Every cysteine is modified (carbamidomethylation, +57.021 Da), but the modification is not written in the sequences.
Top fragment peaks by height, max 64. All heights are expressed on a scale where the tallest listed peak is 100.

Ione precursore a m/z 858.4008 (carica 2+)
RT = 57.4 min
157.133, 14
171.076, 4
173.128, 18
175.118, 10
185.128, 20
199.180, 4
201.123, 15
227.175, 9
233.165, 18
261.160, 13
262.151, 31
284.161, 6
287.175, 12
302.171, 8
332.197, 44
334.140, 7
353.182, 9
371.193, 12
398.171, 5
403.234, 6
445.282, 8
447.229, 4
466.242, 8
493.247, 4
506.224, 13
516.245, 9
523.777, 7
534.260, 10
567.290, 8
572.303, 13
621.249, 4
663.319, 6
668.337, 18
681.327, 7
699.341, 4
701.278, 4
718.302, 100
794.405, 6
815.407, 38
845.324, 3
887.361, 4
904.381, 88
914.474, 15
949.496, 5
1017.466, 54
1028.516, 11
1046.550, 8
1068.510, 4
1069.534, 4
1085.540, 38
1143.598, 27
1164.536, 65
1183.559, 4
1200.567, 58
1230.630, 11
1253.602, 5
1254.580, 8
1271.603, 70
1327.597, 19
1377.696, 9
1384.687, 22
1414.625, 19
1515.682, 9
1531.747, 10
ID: SLTSYFLWPDEDSR
Posterior probability: 0.99
Runners-up: none
Formula: C78H110N18O26 | Theoretical neutral mass: 1714.7839 Da | Explained intensity: 49% | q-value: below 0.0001 | Protein: Equilibrative nucleoside transporter 2 (SLC29A2, Q14542) | Residues: 346-359 | Protein's organism: Homo sapiens | Precursor neutral mass: 1714.787 Da | Stretches of unproven order: S1-L2, E11-D12
Fragment ions: 173.128 [a2], 175.118 [y1], 201.123 [b2], 233.165 [internal-FL-CO], 261.160 [internal-FL], 262.151 [y2], 284.161 [b3-H2O], 302.171 [b3], 371.193 [b4-H2O], 398.171 [internal-SYF], 506.224 [y4], 534.260 [b5-H2O], 621.249 [y5], 681.327 [b6-H2O], 699.341 [b6], 701.278 [y6-NH3], 718.302 [y6], 794.405 [b7-H2O], 887.361 [y7-NH3], 904.381 [y7], 1017.466 [y8], 1164.536 [y9], 1327.597 [y10], 1414.625 [y11], 1515.682 [y12]

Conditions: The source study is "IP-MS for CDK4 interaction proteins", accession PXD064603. Species sampled: Homo sapiens. Conditions of this sample: strain: HEK-293T; material: cells; genotype: Flag-CDK4 overexpression; treatment: anti-Flag immunoprecipitation; time: 48 h after transfection; extract: Flag M2-agarose pull-down, SDS-PAGE. Proteins were proteolysed with trypsin. Tandem mass spectra were obtained on Orbitrap Fusion Lumos by means of HCD fragmentation.